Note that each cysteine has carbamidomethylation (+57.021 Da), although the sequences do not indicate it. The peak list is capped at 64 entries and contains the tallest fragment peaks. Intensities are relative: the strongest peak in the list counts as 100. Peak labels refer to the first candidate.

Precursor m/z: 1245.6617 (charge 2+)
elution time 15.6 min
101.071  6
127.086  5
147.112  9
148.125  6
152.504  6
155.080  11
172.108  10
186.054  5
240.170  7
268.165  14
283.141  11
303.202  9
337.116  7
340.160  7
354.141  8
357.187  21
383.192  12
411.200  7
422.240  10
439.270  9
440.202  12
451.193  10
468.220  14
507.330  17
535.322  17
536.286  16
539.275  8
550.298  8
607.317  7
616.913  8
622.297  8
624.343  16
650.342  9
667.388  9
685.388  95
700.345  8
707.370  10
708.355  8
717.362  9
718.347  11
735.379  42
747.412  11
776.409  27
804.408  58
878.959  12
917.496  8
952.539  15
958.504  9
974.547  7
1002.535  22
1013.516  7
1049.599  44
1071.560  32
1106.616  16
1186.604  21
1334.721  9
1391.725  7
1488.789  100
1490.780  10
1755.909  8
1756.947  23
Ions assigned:
147.112	y1
303.202	y3
685.388	y7
952.539	y10
1049.599	y11
1106.616	y12
1334.721	y14
1391.725	y15
1488.789	y16
155.080	b2
283.141	b3
340.160	b4
468.220	b5
622.297	b7
735.379	b8
1002.535	b11
451.193	b5-NH3
717.362	b8-H2O
718.347	b8-NH3
127.086	a2
974.547	a11
268.165	int. PGL
383.192	int. PGID
411.200	int. PQGQ
422.240	int. PGLPG
535.322	int. PGLPGL
101.071	imm Q
Proposed peptide: GPQGQPGLPGLPGPMGPPGLPGIDGVK
Assignment confidence: very strong, 99%
Modifications: none
Molecular formula: C112H180N30O32S
Calculated mass: 2489.3101 Da
Error: -0.5 ppm
Share of listed intensity explained: 55%
Cleavages seen: 15 of 26
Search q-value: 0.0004
Order taken from the database: G1-P2, P6-G7, P9-L11, P14-M15, P18-L20, P21-D24, G25-V26

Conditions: Enzyme used for proteolysis: trypsin. The instrument was Orbitrap Fusion Lumos.